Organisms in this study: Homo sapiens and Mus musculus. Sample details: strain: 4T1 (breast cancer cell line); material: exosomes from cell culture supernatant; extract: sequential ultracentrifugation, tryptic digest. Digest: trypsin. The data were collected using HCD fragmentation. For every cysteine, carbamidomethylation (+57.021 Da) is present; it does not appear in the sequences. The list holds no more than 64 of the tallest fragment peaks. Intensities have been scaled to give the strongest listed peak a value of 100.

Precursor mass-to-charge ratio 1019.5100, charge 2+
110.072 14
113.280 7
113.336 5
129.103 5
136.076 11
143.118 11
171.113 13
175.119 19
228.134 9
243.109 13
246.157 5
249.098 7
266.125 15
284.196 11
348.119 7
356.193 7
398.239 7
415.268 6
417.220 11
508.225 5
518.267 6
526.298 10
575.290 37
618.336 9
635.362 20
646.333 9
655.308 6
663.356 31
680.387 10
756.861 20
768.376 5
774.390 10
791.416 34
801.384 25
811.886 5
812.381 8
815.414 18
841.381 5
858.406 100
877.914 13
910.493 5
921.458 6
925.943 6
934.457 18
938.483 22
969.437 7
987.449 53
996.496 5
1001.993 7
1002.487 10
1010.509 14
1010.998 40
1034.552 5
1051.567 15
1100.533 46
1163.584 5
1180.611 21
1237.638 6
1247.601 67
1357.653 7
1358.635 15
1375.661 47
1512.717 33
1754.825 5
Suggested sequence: GILNQHQFLEGPEGTGNAR, 0.99
Modifications: none | Elemental formula: C87H136N28O29 | Source protein: Integrin alpha-2 (Itga2, Q62469) | Residues: 532-550 | Protein's organism: Mus musculus | Stretches of unproven order: G1-I2, P12-E13, G16-N17
Peak identities: 110.072 (immonium H) | 143.118 (a2) | 171.113 (b2) | 175.119 (y1) | 228.134 (int LN) | 243.109 (int NQ) | 246.157 (y2) | 266.125 (int QH) | 284.196 (b3) | 356.193 (int LNQ) | 398.239 (b4) | 417.220 (y4) | 508.225 (int NQHQ) | 518.267 (y5) | 526.298 (b5) | 575.290 (y6) | 635.362 (a6) | 646.333 (b6-NH3) | 663.356 (b6) | 756.861 (y14(2+)) | 774.390 (b7-NH3) | 791.416 (b7) | 801.384 (y8) | 811.886 (y15-H2O(2+)) | 812.381 (y15-NH3(2+)) | 841.381 (y9-NH3) | 858.406 (y9) | 877.914 (y16(2+)) | 910.493 (a8) | 921.458 (b8-NH3) | 925.943 (y17-NH3(2+)) | 934.457 (y17(2+)) | 938.483 (b8) | 969.437 (y10-H2O) | 987.449 (y10) | 1010.509 (prec-H2O(2+)) | 1010.998 (prec-NH3(2+)) | 1051.567 (b9) | 1100.533 (y11) | 1163.584 (b10-NH3) | 1180.611 (b10) | 1237.638 (b11) | 1247.601 (y12) | 1357.653 (y13-H2O) | 1358.635 (y13-NH3) | 1375.661 (y13) | 1512.717 (y14) | 1754.825 (y16)